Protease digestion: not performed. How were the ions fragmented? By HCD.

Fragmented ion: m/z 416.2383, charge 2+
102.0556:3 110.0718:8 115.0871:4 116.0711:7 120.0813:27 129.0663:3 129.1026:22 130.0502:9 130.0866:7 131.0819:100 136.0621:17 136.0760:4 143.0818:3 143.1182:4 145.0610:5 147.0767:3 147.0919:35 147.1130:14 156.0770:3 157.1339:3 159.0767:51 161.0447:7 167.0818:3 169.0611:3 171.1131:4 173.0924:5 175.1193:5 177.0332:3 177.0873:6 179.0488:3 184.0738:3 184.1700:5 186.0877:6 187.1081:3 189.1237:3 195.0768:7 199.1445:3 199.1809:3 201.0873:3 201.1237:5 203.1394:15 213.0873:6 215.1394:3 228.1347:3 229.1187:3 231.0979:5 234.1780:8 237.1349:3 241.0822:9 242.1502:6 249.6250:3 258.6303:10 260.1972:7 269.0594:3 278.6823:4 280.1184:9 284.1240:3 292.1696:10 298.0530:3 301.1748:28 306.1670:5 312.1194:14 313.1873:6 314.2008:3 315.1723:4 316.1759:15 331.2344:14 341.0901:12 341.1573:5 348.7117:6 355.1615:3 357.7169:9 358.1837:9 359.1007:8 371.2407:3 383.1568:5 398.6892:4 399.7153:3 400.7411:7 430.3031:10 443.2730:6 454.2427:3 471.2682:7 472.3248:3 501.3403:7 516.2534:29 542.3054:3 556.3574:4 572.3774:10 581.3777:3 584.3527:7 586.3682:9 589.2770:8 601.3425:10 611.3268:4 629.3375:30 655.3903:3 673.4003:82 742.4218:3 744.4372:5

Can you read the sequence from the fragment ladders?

For precursor m/z 416.2383 and charge 2+: neutral mass 830.462 Da.

Beginning at water plus a proton (19.018), read the y ions from the C-terminus:
y2 203.1394: +184.1216 = a gap, perhaps A + L/I
y4 472.3248: +269.1854 = a gap, perhaps L/I + R
y5 586.3682: +114.0434 = N
y6 673.4003: +87.0321 = S
y7 744.4372: +71.0369 = A
From the last y ion to the whole peptide (MH+): 87.03 = S

The b-ion series, read from the N-terminus, with a start of 1.007 (one proton):
b2 159.0767: +158.0694 = a gap, perhaps A + S, or G + T
b? 516.2534: +357.1767 = a gap, not read here
b? 629.3375: +113.0841 = L/I
b? 742.4218: +113.0843 = L/I
From: last b ion; to: whole peptide (MH+ - H2O); difference: 71.04 = A

Given the precursor mass, the b ion at 516.2534 and the y ion at 472.3248 break bonds that are 156.10 apart: R

Calculated mass 830.461 Da; matched peptide SASNRIIA. Telling L from I takes more than these masses.

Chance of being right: 99%
Fragment matches:
131.0819: a2
673.4003: y6
159.0767: b2
629.3375: b6
516.2534: b5
203.1394: y2
258.6303: b5^2
601.3425: a6
586.3682: y5
358.1837: internal SNR
471.2682: internal SNRI
744.4372: y7
306.1670: b6-H2O^2
611.3268: b6-H2O
315.1723: b6^2
742.4218: b7
249.6250: b5-H2O^2
655.3903: y6-H2O
472.3248: y4